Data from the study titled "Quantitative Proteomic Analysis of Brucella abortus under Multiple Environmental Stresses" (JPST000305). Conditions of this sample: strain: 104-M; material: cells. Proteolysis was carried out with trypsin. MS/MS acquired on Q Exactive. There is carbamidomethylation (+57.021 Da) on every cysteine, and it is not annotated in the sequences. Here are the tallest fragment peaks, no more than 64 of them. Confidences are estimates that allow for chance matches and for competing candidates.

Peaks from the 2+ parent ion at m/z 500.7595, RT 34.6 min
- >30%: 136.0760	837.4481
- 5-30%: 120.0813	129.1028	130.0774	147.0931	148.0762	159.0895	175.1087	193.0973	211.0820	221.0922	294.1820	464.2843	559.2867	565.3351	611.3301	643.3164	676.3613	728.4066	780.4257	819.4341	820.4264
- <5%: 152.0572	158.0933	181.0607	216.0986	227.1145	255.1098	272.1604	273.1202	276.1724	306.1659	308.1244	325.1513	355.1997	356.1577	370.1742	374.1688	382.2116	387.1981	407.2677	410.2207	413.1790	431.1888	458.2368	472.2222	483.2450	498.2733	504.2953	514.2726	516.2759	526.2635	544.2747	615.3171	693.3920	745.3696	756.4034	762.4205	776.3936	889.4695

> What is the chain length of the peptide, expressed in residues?
Number of residues: 9.

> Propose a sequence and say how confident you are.
* YGSQTGIFK	secure

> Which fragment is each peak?
immonium Y (136.08); y8 (837.45); y2 (294.18); immonium F (120.08); y7 (780.43); b2 (221.09); y5 (565.34); y1-H2O (129.10); a2 (193.10); y4 (464.28); y6-NH3 (676.36); y8-H2O (819.43); y8-NH3 (820.43); TGI internal (272.16); SQ internal (216.10); GSQT internal (374.17); y2-H2O (276.17); y6 (693.39); b3 (308.12); y7-H2O (762.42); y8-H2O++ (410.22); y3 (407.27); GSQ-H2O internal (255.11); GSQ internal (273.12)

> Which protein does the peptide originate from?
Methylenetetrahydrofolate--tRNA-(uracil-5-)-methyltransferase TrmFO (trmFO, Q57DL3), residues 300 to 308.

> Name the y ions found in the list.
y2, y3, y4, y5, y6, y7 and y8.